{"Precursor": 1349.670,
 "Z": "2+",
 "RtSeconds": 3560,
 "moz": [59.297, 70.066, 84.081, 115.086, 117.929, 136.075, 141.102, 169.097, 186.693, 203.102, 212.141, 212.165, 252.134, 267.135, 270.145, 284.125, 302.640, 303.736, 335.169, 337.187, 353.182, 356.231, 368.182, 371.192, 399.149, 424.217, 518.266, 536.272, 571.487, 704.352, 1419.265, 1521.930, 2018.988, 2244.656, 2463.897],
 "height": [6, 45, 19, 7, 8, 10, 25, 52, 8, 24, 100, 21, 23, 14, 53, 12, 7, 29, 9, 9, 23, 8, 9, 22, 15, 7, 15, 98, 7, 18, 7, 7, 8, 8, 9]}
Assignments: 267.135 y2; 368.182 y3; 536.272 y5; 356.231 b4; 518.266 y5-18; 169.097 b2-17; 252.134 internal PAT-18; 270.145 internal PAT; 284.125 internal PAD; 337.187 internal PAPA; 371.192 internal PATT; 399.149 internal PADD; 70.066 Imm-P; 84.081 Imm-K-17; 136.075 Imm-Y
Top candidate: KGAVTSIQAVYVPADDYTDPAPATTF
How sure: low
Other possibilities: nothing close
Observed mass: 2697.325 Da

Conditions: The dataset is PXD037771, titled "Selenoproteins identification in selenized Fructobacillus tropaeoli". Sample: Fructobacillus tropaeoli. Recorded for this sample: strain: CRL 2034; material: cell-free extract; medium: MRSf; time: 24 h growth; extract: size-exclusion chromatography selenium peak fraction, trypsin digest. enzyme=trypsin. The fragmentation method was HCD, and the measurements were made on Q Exactive HF.